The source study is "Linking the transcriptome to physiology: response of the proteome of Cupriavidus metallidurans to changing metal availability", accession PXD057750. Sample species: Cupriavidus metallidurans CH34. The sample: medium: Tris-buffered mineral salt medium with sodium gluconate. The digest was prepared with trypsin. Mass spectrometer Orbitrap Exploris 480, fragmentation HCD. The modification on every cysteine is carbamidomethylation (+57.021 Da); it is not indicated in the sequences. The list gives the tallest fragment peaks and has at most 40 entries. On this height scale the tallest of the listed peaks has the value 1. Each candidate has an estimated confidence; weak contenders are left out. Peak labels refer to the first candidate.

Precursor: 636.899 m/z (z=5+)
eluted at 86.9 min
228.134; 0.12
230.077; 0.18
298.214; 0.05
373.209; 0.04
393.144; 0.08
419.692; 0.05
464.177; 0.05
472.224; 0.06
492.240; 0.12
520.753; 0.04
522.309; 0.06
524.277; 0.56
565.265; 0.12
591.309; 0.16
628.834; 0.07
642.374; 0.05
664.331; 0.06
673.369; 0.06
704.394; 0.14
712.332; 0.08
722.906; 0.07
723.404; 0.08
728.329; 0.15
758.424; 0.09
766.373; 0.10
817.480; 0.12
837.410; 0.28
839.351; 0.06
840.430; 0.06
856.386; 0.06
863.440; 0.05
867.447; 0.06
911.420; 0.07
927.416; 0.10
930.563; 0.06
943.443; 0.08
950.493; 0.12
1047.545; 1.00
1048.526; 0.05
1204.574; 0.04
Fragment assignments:
373.209: y3 +PEK
1204.574: y21^2+
943.443: b8
472.224: b8^2+
520.753: b9^2+ +P
Peptide matches:
#1 AYHHTYGLPVLTTNCSNNYGPYHFPEK	low
Precursor neutral mass: 3179.459 Da
Likely interfering peptide: DNYAVGDDKLLIVTTDR/3 at m/z 636.66, with b2 230.077, b3 393.144, b4 464.177, y4 492.240, y5 591.309, y6 704.394, y7 817.480, y8 930.563